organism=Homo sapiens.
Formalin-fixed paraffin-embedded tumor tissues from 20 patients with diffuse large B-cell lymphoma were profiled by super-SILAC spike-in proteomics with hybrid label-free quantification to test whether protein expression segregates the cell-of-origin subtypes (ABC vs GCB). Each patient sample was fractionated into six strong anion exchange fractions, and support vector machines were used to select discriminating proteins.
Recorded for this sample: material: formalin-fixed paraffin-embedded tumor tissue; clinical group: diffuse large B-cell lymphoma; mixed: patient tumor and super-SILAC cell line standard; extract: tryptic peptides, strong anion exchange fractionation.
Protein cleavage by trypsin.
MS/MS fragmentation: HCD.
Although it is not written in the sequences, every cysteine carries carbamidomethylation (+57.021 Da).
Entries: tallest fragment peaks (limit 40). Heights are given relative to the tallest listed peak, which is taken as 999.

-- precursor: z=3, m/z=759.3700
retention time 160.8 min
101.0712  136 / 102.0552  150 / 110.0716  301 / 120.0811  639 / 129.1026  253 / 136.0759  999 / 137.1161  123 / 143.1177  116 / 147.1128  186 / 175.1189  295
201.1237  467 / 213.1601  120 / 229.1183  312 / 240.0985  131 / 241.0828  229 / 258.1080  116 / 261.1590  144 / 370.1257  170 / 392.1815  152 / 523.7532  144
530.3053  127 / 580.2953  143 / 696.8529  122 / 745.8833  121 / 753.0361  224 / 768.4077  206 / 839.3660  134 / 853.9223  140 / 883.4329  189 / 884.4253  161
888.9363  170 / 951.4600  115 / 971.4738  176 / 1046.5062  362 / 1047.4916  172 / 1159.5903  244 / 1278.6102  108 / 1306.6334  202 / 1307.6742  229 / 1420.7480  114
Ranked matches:
* QEELNN(+0.98)QLFLYDTHQNLR, probability 0.40
* QEELN(+0.98)NQLFLYDTHQNLR, probability 0.35
* QEELNNQ(+0.98)LFLYDTHQNLR, probability 0.25
The peaks do not settle the modification site.
Peak assignments (first sequence): {"136.0759": "immonium Y", "120.0811": "immonium F", "1046.5062": "y8", "110.0716": "immonium H", "175.1189": "y1", "1159.5903": "y9", "241.0828": "b2-NH3", "768.4077": "y6", "1306.6334": "y10", "883.4329": "y7", "370.1257": "b3-NH3", "888.9363": "y14²⁺", "392.1815": "int(LYD)", "102.0552": "immonium E", "523.7532": "y8²⁺", "261.1590": "int(LF)", "580.2953": "y9²⁺", "101.0712": "a1", "839.3660": "b7-H2O", "240.0985": "b2-H2O", "530.3053": "y4", "258.1080": "b2"}